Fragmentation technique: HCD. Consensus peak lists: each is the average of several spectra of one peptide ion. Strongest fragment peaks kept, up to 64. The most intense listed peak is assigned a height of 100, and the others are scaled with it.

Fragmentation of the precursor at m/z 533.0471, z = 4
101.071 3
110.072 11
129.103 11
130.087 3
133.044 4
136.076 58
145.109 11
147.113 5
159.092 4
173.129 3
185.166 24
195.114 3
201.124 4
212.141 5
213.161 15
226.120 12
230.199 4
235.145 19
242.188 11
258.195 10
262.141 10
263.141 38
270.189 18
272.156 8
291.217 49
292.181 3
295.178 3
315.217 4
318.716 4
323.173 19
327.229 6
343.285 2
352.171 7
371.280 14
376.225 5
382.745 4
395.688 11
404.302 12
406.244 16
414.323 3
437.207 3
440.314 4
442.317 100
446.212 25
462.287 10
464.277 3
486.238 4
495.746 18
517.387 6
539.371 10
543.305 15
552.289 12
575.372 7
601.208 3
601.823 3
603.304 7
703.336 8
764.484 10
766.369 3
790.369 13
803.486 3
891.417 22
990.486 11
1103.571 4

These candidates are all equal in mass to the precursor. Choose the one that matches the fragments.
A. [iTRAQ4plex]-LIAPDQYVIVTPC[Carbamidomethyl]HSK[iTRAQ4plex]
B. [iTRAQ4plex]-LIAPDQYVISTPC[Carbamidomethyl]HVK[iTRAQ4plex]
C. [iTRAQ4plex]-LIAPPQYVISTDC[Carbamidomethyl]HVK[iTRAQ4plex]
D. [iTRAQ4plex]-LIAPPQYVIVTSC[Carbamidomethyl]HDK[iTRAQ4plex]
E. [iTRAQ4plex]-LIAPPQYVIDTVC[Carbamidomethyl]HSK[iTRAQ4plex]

Option D.

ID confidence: 99%
Ions assigned: imm Q = 101.071, imm H = 110.072, imm C(cam) = 133.044, imm Y = 136.076, intact tag = 145.109, VT-CO internal = 173.129, VI-CO internal = 185.166, y2-NH3++ = 195.114, VT internal = 201.124, VI internal = 213.161, PQ internal = 226.120, a1+ = 230.199, YV-CO internal = 235.145, b1+ = 258.195, YV internal = 263.141, y3++ = 272.156, y1+ = 291.217, PPQ internal = 323.173, a2+ = 343.285, y4++ = 352.171, b2+ = 371.280, YVI internal = 376.225, y5++ = 395.688, y2+ = 406.244, a3+ = 414.323, y6-H2O++ = 437.207, b3+ = 442.317, y6++ = 446.212, PPQY internal = 486.238, y7++ = 495.746, b4+ = 539.371, y3+ = 543.305, y8++ = 552.289, y9++ = 601.823, y4+ = 703.336, b6+ = 764.484, y5+ = 790.369, y6+ = 891.417, y7+ = 990.486, y8+ = 1103.571